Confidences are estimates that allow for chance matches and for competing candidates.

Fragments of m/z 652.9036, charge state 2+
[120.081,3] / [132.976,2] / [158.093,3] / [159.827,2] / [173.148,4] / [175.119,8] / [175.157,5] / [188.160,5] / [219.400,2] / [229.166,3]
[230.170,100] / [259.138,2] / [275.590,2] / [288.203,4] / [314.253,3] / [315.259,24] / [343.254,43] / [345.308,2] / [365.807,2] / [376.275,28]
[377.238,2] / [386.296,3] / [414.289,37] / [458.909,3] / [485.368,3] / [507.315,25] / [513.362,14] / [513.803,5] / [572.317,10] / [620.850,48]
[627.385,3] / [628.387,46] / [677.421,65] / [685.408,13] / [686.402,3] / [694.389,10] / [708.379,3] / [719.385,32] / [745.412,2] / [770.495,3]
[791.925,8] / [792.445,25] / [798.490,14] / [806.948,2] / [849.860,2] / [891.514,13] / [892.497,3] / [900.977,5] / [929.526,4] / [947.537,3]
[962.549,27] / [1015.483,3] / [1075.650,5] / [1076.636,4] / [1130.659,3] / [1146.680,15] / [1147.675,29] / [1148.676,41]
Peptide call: [+229.1629]-LAVDGLMK[+229.1629]
Match confidence: secure
Mods: a TMT 6/10/11-plex tag on the N-terminus and a TMT 6/10/11-plex tag on K8 | Precursor error: -1.0 ppm | Intensity explained: 62% | Bonds covered: 7 of 7 | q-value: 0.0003 | From protein: Ribonuclease PH (rph, A0A5P6NCD9) | Neutral mass: 1303.793 Da
Annotated peaks:
376.28  y1
507.32  y2
677.42  y4
792.45  y5
891.51  y6
962.55  y7
343.25  b1
414.29  b2
513.36  b3
628.39  b4
685.41  b5
798.49  b6
929.53  b7
315.26  a1
386.30  a2
485.37  a3
770.50  a6
230.17  tag ion

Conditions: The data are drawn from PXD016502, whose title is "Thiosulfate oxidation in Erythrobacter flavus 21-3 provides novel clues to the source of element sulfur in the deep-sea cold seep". Sample species: Qipengyuania flava. Cells lysed in 8 M urea with sonication, reduced, alkylated and digested with trypsin; TMT labelled; high-pH reversed-phase fractionation into 18 fractions; nanoLC-MS/MS on a Q Exactive Plus with an EASY-nLC 1000. Sample conditions: strain: 21-3; genome: CP032228; material: cells; genotype: wild type; medium: 2216E marine broth in artificial seawater. The protease used was trypsin. Acquired on Q Exactive Plus with HCD.